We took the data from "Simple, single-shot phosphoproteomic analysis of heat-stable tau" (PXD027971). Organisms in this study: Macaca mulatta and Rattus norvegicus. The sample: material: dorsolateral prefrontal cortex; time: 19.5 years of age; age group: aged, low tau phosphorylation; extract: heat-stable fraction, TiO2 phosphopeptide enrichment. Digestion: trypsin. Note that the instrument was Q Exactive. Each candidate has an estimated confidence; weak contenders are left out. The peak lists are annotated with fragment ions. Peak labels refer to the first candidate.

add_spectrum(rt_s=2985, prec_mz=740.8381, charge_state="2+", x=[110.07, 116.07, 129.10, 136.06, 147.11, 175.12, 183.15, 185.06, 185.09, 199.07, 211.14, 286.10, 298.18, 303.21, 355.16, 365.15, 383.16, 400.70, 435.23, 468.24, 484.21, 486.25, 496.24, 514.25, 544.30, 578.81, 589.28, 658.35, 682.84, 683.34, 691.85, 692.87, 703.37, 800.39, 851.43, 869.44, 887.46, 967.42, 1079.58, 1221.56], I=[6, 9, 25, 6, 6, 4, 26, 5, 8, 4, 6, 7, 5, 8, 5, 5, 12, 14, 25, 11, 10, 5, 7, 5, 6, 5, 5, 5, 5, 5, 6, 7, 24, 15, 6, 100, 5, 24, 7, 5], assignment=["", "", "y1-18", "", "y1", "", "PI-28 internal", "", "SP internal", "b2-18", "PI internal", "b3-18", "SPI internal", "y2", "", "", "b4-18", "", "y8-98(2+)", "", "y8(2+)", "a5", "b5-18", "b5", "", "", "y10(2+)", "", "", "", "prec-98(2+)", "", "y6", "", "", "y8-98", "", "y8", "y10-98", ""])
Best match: ESSPIPS[+79.9663]PTSDRK
Confidence in the match: 0.90
Formula: C58H98N17O26P | Theoretical neutral mass: 1479.6607 Da | Bonds covered: 5 of 12 | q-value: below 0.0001